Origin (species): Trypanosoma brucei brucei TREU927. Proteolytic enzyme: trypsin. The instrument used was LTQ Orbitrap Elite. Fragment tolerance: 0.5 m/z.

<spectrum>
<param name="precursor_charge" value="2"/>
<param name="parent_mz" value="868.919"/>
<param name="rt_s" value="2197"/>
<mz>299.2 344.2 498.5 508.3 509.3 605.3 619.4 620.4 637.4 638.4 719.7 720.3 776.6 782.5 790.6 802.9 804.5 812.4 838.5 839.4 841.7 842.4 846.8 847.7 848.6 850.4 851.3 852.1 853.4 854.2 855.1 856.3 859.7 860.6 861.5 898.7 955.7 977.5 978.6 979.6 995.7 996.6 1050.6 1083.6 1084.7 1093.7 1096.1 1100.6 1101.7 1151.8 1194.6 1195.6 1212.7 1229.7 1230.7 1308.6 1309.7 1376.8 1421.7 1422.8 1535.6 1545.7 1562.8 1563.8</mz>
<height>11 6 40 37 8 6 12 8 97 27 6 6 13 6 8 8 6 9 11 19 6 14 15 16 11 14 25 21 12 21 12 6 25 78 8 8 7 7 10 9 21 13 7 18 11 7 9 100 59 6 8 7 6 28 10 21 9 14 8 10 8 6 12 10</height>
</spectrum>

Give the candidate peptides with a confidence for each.
1) NAIINTDRSDEFWR - 99%

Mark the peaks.
b3 = 299.2 | y7(2+) = 498.5 | y3 = 508.3 | y4-H2O = 619.4 | y4 = 637.4 | y4 M+1 = 638.4 | y12(2+) = 776.6 | y6 = 839.4 | b8 = 898.7 | y7-H2O = 977.5 | y7-NH3 = 978.6 | y7 = 995.7 | y7 M+1 = 996.6 | b10-NH3 = 1083.6 | b10-NH3 M+1 = 1084.7 | y8-NH3 = 1093.7 | b10 = 1100.6 | b10 M+1 = 1101.7 | y9-NH3 = 1194.6 | y9-NH3 M+1 = 1195.6 | b11-NH3 = 1212.7 | b11 = 1229.7 | b11 M+1 = 1230.7 | y10-NH3 = 1308.6 | y10-NH3 M+1 = 1309.7 | b12 = 1376.8 | y11-NH3 = 1421.7 | b13-NH3 = 1545.7 | b13 = 1562.8 | b13 M+1 = 1563.8

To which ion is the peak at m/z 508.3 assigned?
m/z 508.3 is labelled y3, which refers to the last 3 residues (FWR), charge 1+.

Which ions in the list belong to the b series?
b3, b8, b10, b11, b12 and b13.

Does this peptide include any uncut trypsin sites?
Missed sites: 1, after R8.

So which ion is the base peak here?
m/z 1100.6 represents b10, namely the first 10 residues (NAIINTDRSD), charge 1+.